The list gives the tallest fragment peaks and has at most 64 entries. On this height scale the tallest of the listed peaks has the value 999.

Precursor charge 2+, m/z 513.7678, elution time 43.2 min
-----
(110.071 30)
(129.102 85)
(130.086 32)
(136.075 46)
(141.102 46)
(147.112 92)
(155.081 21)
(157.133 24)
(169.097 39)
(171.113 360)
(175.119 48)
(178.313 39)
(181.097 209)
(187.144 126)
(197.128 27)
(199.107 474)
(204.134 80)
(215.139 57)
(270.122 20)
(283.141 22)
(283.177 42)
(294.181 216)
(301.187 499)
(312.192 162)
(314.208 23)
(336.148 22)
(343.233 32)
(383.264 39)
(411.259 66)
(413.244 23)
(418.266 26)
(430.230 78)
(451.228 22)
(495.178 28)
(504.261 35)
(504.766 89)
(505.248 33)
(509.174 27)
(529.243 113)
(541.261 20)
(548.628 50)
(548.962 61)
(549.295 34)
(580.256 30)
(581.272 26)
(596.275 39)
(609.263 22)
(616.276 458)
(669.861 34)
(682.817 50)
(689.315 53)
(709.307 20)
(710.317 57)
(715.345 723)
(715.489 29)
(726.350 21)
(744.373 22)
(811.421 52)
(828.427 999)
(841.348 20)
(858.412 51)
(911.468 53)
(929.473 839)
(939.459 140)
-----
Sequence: PTIVSC(+125.05)PGK
Reliability: 99%
Close rivals: none close
Mods: N-ethylmaleimide on C6
Monoisotopic mass: 1025.5216 Da
Precursor error: -0.5 ppm
Backbone bonds with an ion: 8 of 8
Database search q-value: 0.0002
Measured neutral mass: 1025.521 Da
Matched peaks: 129.102: y1-H2O | 130.086: y1-NH3 | 147.112: y1 | 155.081: internal PG | 171.113: a2 | 181.097: b2-H2O | 187.144: internal TI-CO | 197.128: internal TI-H2O | 199.107: b2 | 204.134: y2 | 215.139: internal TI | 283.177: y3-H2O | 294.181: b3-H2O | 301.187: y3 | 312.192: b3 | 314.208: internal TIV | 383.264: a4 | 411.259: b4 | 504.766: precursor-H2O++ | 529.243: y4 | 616.276: y5 | 715.345: y6 | 726.350: b6 | 828.427: y7 | 911.468: y8-H2O | 929.473: y8

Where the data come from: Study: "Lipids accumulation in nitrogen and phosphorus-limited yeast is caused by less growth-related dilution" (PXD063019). The study's record names Yarrowia lipolytica and Rhodotorula toruloides. Recorded for this sample: strain: IFO0880; material: cells; method: label-free data-dependent acquisition, Orbitrap Fusion Lumos. The enzyme used for digestion was trypsin. Precursor fragmentation: HCD.